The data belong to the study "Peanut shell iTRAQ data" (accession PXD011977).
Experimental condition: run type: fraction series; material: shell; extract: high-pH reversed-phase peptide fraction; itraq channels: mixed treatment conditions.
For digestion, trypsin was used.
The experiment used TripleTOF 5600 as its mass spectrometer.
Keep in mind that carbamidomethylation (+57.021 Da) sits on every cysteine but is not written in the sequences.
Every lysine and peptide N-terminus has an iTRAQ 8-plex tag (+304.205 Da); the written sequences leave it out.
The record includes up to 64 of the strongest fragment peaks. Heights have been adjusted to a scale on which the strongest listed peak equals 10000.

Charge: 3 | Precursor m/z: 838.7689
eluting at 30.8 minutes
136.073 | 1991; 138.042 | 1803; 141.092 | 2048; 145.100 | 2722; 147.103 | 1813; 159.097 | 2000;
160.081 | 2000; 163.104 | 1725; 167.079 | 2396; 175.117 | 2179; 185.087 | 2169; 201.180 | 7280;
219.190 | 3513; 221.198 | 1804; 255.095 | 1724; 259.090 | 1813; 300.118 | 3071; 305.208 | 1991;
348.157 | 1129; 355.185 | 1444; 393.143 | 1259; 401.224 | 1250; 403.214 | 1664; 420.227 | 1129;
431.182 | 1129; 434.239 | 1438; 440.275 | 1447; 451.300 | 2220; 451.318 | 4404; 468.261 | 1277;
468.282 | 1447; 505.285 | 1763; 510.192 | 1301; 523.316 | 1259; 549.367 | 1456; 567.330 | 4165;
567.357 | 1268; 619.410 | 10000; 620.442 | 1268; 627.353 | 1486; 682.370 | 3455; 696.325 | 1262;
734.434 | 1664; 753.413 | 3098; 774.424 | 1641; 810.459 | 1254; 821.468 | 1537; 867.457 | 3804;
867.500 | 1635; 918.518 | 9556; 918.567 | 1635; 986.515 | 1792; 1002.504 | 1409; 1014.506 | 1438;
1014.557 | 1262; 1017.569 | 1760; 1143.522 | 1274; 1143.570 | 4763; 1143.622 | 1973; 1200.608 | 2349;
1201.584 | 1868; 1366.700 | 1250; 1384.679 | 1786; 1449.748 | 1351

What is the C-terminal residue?
K, that is, lysine.

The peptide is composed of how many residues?
Peptide length = 18 residues.

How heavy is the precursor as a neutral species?
2513.285 Da, which is the difference m/z − 1.00728 multiplied by 3.

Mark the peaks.
300.12 [int. PSD], 440.28 [a_1], 451.32 [y_1], 468.28 [b_1], 619.41 [y_3], 682.37 [b_3], 734.43 [y_4], 753.41 [b_4], 821.47 [y_5], 867.46 [b_5], 918.52 [y_6], 1014.51 [b_6], 1017.57 [y_7], 1143.57 [b_7], 1200.61 [b_8], 1384.68 [b_10]

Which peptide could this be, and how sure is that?
YVDANFEGPSLVPSDPAK
Reliability: 0.99

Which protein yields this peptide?
glutathione transferase (Ahy_B02g059269, A0A445AGE9), residues 98 to 115 (shared; other genes: 1).

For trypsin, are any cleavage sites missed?
No missed sites.